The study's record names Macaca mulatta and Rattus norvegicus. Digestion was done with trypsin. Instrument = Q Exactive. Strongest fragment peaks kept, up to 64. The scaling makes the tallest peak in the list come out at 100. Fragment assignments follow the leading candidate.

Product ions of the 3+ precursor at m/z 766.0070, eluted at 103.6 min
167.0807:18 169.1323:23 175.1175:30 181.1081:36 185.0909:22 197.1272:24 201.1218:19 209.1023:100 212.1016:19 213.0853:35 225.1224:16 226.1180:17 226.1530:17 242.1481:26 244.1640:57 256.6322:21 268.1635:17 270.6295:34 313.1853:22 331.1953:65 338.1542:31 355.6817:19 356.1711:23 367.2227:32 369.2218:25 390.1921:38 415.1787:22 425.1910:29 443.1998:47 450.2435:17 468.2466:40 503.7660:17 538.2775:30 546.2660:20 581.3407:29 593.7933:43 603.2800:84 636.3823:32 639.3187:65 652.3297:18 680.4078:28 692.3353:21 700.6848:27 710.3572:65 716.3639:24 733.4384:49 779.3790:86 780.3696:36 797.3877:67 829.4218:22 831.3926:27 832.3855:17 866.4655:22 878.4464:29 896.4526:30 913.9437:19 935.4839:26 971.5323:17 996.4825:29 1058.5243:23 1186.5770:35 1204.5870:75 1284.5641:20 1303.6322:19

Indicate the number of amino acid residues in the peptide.
The peptide has 21 residues.

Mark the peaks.
SP-H2O internal = 167.0807; PV-CO internal = 169.1323; a2 = 181.1081; SP internal = 185.0909; PV internal = 197.1272; b2 = 209.1023; y4-NH3++ = 226.1180; y2-H2O = 226.1530; y2 = 244.1640; PVA internal = 268.1635; b5++ = 270.6295; y3-H2O = 313.1853; y3 = 331.1953; b3-H2O = 338.1542; b7++ = 355.6817; b3 = 356.1711; b8-H2O++ = 390.1921; b4-H2O = 425.1910; b4 = 443.1998; y4-H2O = 450.2435; y9-H3PO4++ = 468.2466; y10-H3PO4++ = 503.7660; y5 = 581.3407; b6 = 639.3187; y6 = 680.4078; b7 = 710.3572; b8-H2O = 779.3790; b8 = 797.3877; y8 = 866.4655; b9-H2O = 878.4464; b9 = 896.4526; y9-H3PO4 = 935.4839

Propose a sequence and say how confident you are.
HAFSPVASVES[+79.9663]AS[+79.9663]GEVLHSPK
Est. probability: 99%

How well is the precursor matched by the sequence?
That is an error of +0.8 ppm, since the calculated m/z is 766.0064.

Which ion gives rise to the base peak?
The peak at m/z 209.1023 is assigned to b2, which represents the first 2 residues (HA), charge 1+.